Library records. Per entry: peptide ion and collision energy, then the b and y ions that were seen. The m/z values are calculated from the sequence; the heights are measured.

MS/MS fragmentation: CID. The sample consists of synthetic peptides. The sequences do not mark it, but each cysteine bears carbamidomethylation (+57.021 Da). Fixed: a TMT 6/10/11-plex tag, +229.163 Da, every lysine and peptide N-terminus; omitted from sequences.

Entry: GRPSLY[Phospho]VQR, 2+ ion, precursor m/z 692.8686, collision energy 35
(287.192, 5) [b(1)]
(303.178, 4) [y(2)]
(370.734, 2) [b(5)^2]
(402.246, 13) [y(3)]
(443.293, 61) [b(2)]
(492.249, 5) [b(6)^2]
(540.346, 3) [b(3)]
(541.784, 8) [b(7)^2]
(549.776, 1) [y(8)^2]
(605.813, 28) [b(8)^2]
(627.378, 11) [b(4)]
(740.462, 6) [b(5)]
(758.360, 5) [y(5)]
(845.392, 13) [y(6)]
(942.444, 100) [y(7)]
(983.491, 7) [b(6)]
(1082.560, 8) [b(7)]
(1098.546, 13) [y(8)]
(1210.618, 30) [b(8)]

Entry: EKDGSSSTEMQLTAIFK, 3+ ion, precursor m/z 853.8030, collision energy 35
(359.213, 3) [b(1)]
(376.276, 19) [y(1)]
(416.252, 21) [b(3)^2]
(488.279, 2) [b(5)^2]
(523.344, 67) [y(2)]
(525.331, 2) [y(7)^2]
(531.795, 2) [b(6)^2]
(590.852, 1) [y(8)^2]
(625.835, 6) [b(8)^2]
(636.428, 42) [y(3)]
(690.356, 37) [b(9)^2]
(707.465, 37) [y(4)]
(716.471, 1) [b(2)]
(755.877, 33) [b(10)^2]
(808.513, 52) [y(5)]
(819.906, 100) [b(11)^2]
(831.498, 8) [b(3)]
(836.445, 3) [y(13)^2]
(876.448, 77) [b(12)^2]
(921.597, 21) [y(6)]
(922.469, 9) [y(15)^2]
(926.972, 52) [b(13)^2]
(962.490, 57) [b(14)^2]
(1019.032, 75) [b(15)^2]
(1049.656, 8) [y(7)]
(1092.567, 23) [b(16)^2]
(1101.098, 2) [y(16)^2]
(1180.696, 7) [y(8)]
(1309.739, 1) [y(9)]
(1379.705, 4) [b(9)]
(1510.746, 2) [b(10)]
(1728.904, 4) [y(14)]

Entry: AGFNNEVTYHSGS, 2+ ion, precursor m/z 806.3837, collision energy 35
(301.207, 8) [b(1)]
(358.229, 2) [b(2)]
(387.162, 17) [y(4)]
(505.297, 5) [b(3)]
(550.226, 8) [y(5)]
(619.340, 6) [b(4)]
(627.773, 1) [y(11)^2]
(651.273, 17) [y(6)]
(681.836, 80) [b(10)^2]
(725.352, 100) [b(11)^2]
(733.383, 9) [b(5)]
(750.342, 9) [y(7)]
(753.862, 39) [b(12)^2]
(862.426, 24) [b(6)]
(879.384, 1) [y(8)]
(961.494, 38) [b(7)]
(993.427, 2) [y(9)]
(1062.542, 35) [b(8)]
(1107.470, 2) [y(10)]
(1225.605, 58) [b(9)]
(1311.560, 2) [y(12)]

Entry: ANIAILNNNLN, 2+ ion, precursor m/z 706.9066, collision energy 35
(301.207, 6) [b(1)]
(415.250, 6) [b(2)]
(474.231, 11) [y(4)]
(528.334, 22) [b(3)]
(588.274, 44) [y(5)]
(599.371, 78) [b(4)]
(712.456, 100) [b(5)]
(814.442, 28) [y(7)]
(825.540, 94) [b(6)]
(885.479, 11) [y(8)]
(939.582, 28) [b(7)]
(1053.625, 11) [b(8)]
(1167.668, 11) [b(9)]

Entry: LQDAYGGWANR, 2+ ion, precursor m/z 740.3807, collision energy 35
(343.254, 14) [b(1)]
(360.199, 2) [y(3)]
(471.313, 12) [b(2)]
(546.278, 4) [y(4)]
(569.257, 1) [y(10)^2]
(586.340, 100) [b(3)]
(603.300, 4) [y(5)]
(657.377, 10) [b(4)]
(660.321, 9) [y(6)]
(820.440, 11) [b(5)]
(823.385, 8) [y(7)]
(877.462, 11) [b(6)]
(894.422, 90) [y(8)]
(934.483, 13) [b(7)]
(1009.449, 12) [y(9)]
(1120.562, 21) [b(8)]
(1137.507, 17) [y(10)]
(1191.600, 11) [b(9)]
(1305.642, 14) [b(10)]

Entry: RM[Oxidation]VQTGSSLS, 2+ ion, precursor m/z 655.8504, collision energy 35
(219.134, 2) [y(2)]
(386.271, 5) [b(1)]
(393.198, 1) [y(4)]
(431.244, 4) [b(5)^2]
(450.219, 2) [y(5)]
(459.755, 4) [b(6)^2]
(503.271, 10) [b(7)^2]
(533.307, 9) [b(2)]
(546.787, 62) [b(8)^2]
(551.267, 11) [y(6)]
(603.329, 100) [b(9)^2]
(632.375, 12) [b(3)]
(679.326, 5) [y(7)]
(760.434, 9) [b(4)]
(778.394, 2) [y(8)]
(861.481, 3) [b(5)]
(918.503, 3) [b(6)]
(925.430, 1) [y(9)]
(1005.535, 3) [b(7)]
(1092.567, 9) [b(8)]

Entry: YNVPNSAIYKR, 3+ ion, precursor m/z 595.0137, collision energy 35
(175.119, 10) [y(1)]
(348.224, 7) [y(3)^2]
(393.234, 20) [b(1)]
(404.766, 7) [y(4)^2]
(440.284, 10) [y(5)^2]
(483.800, 23) [y(6)^2]
(507.276, 47) [b(2)]
(532.377, 10) [y(2)]
(540.822, 7) [y(7)^2]
(606.345, 100) [b(3)]
(638.882, 33) [y(9)^2]
(695.440, 70) [y(3)]
(804.961, 93) [b(10)^2]
(808.524, 13) [y(4)]
(817.441, 13) [b(5)]
(879.561, 7) [y(5)]
(904.473, 10) [b(6)]
(975.510, 27) [b(7)]
(1088.594, 7) [b(8)]
(1177.689, 33) [y(8)]

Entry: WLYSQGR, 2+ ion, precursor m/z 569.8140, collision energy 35
(175.119, 8) [y(1)]
(232.140, 3) [y(2)]
(360.199, 5) [y(3)]
(416.250, 57) [b(1)]
(447.231, 19) [y(4)]
(529.334, 67) [b(2)]
(610.294, 54) [y(5)]
(692.397, 71) [b(3)]
(723.378, 100) [y(6)]
(779.429, 36) [b(4)]
(907.488, 33) [b(5)]
(964.509, 32) [b(6)]

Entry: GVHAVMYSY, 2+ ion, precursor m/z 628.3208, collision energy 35
(269.113, 7) [y(2)]
(297.682, 17) [b(4)^2]
(347.216, 55) [b(5)^2]
(386.260, 3) [b(2)]
(412.736, 100) [b(6)^2]
(432.177, 10) [y(3)]
(494.268, 56) [b(7)^2]
(523.319, 14) [b(3)]
(537.784, 52) [b(8)^2]
(563.217, 10) [y(4)]
(594.356, 12) [b(4)]
(662.285, 2) [y(5)]
(693.424, 39) [b(5)]
(733.323, 1) [y(6)]
(824.465, 33) [b(6)]
(870.381, 2) [y(7)]
(987.528, 7) [b(7)]

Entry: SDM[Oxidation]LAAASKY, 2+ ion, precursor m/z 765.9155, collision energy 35
(432.229, 100) [b(2)]
(626.371, 25) [y(3)]
(675.379, 100) [b(9)^2]
(697.408, 25) [y(4)]
(839.482, 25) [y(6)]
(1099.602, 50) [y(8)]

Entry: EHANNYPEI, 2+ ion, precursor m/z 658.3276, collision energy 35
(261.145, 1) [y(2)]
(341.180, 1) [b(4)^2]
(358.197, 47) [y(3)]
(359.213, 9) [b(1)]
(398.201, 7) [b(5)^2]
(479.733, 25) [b(6)^2]
(496.272, 3) [b(2)]
(521.261, 7) [y(4)]
(528.259, 6) [b(7)^2]
(567.309, 4) [b(3)]
(592.780, 55) [b(8)^2]
(635.304, 7) [y(5)]
(681.352, 4) [b(4)]
(795.395, 10) [b(5)]
(957.442, 5) [y(8)]
(958.458, 100) [b(6)]